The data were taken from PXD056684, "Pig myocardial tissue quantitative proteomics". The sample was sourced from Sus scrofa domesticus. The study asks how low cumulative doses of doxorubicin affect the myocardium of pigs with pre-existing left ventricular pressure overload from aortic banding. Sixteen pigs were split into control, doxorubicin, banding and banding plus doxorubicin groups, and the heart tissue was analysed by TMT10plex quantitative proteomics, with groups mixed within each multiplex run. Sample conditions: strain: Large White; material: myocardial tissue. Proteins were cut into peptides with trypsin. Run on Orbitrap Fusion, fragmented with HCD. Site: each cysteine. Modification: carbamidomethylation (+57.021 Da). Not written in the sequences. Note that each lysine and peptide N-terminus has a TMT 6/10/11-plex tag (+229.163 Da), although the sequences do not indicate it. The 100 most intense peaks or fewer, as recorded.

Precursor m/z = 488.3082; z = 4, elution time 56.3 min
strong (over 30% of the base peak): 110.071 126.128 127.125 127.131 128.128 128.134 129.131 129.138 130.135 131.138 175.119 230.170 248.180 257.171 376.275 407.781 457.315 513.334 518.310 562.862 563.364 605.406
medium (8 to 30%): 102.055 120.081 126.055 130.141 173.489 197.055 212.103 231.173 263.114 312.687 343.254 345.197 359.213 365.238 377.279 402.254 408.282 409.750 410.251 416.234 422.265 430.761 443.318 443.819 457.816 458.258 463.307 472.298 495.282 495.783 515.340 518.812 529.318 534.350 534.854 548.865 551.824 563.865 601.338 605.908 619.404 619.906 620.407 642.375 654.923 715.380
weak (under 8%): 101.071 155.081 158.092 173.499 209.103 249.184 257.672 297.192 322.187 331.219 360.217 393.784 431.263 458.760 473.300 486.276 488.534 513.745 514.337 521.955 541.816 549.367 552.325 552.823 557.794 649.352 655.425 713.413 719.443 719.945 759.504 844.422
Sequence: LNKVPGGLAEHK
Reliability: almost certain, 99%
Molecular formula: C80[13C]12H155N20[15N]3O22 | Theoretical neutral mass: 1949.2031 Da | Mass error: +0.3 ppm | Matched intensity: 63% | Cleavages seen: 9 of 11 | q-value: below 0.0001 | Neutral mass: 1949.204 Da
Interpreted peaks:
- 127.131: tag reporter
- 110.071: imm(H)
- 230.170: whole tag
- 376.275: y1
- 129.131: tag reporter
- 128.128: tag reporter
- 126.128: tag reporter
- 562.862: b7++
- 130.135: tag reporter
- 128.134: tag reporter
- 129.138: tag reporter
- 131.138: tag reporter
- 127.125: tag reporter
- 257.171: y2++
- 457.315: b4++
- 563.364: b7++ M+1
- 407.781: b3++
- 513.334: y2
- 130.141: tag reporter
- 619.404: b8++
- 102.055: imm(E)
- 457.816: b4++ M+1
- 619.906: b8++ M+1
- 377.279: y1 M+1
- 534.350: b6++
- 563.865: b7++ M+2
- 654.923: b9++
- 408.282: b3++ M+1
- 212.103: int(PGG)
- 642.375: y3
- 620.407: b8++ M+2
- 534.854: b6++ M+1
- 312.687: y3-H2O++
- 231.173: whole tag M+1
- 343.254: b1
- 257.672: y2++ M+1
- 655.425: b9++ M+1
- 514.337: y2 M+1
- 719.945: b10++ M+1
- 713.413: y4
- 719.443: b10++